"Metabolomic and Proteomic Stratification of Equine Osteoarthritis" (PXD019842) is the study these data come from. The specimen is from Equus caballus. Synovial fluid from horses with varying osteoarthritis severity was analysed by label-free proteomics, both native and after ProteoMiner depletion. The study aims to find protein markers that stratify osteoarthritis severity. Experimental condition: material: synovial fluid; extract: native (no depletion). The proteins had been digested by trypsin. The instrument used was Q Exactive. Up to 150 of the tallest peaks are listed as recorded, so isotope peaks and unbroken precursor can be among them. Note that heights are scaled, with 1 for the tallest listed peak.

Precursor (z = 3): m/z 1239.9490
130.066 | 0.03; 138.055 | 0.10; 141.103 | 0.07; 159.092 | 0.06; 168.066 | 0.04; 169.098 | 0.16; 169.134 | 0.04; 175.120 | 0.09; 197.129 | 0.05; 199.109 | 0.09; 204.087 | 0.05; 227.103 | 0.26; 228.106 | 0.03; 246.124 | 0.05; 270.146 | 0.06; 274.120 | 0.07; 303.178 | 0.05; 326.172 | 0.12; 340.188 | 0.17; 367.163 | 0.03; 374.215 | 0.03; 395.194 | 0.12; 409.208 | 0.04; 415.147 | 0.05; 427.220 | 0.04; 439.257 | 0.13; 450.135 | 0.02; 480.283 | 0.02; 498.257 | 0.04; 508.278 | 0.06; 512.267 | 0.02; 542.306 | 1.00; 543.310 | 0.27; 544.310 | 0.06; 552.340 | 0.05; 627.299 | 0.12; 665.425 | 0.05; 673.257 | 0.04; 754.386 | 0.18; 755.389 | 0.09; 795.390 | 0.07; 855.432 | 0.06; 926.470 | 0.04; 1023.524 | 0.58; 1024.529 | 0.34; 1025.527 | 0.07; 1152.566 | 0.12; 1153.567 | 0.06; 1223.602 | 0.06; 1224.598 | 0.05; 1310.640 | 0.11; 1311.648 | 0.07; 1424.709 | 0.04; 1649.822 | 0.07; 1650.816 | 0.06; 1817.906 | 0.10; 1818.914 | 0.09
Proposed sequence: SWSGDSAPVELLLSDETLPAPELSAEPATPDPAAGAR (prob. 90%)
Mods: none
Formula: C162H253N41O59
Theoretical neutral mass: 3716.8057 Da
Precursor error: +5.2 ppm
Species: Equus caballus
Precursor neutral mass: 3716.825 Da
Termini: one end was not made by the enzyme
Fragment assignments:
542.306 → y6
1023.524 → y11
1024.529 → y11 iso1
543.310 → y6 iso1
227.103 → internal PE
754.386 → y8
340.188 → internal PEL
169.098 → internal AP
439.257 → internal PVEL
395.194 → internal PAPE
1152.566 → y12
326.172 → internal PVE
627.299 → internal PELSAE
1310.640 → y14
1817.906 → y19
199.109 → internal TP
755.389 → y8 iso1
1818.914 → y19 iso1
175.120 → y1
1025.527 → y11 iso2
141.103 → internal AP-CO
1311.648 → y14 iso1
1649.822 → y17
274.120 → b2
1650.816 → y17 iso1
1223.602 → y13
1153.567 → y12 iso1
855.432 → y9
270.146 → internal PAT
544.310 → y6 iso2
508.278 → internal PAPEL
159.092 → imm W
303.178 → y3
1224.598 → y13 iso1
197.129 → internal PV
552.340 → internal PVELL
665.425 → internal PVELLL
246.124 → a2
427.220 → internal PELS
169.134 → internal PV-CO
673.257 → b7-H2O
926.470 → y10
1424.709 → b14-H2O
498.257 → internal PELSA
374.215 → y4
228.106 → internal PE iso1
512.267 → y11++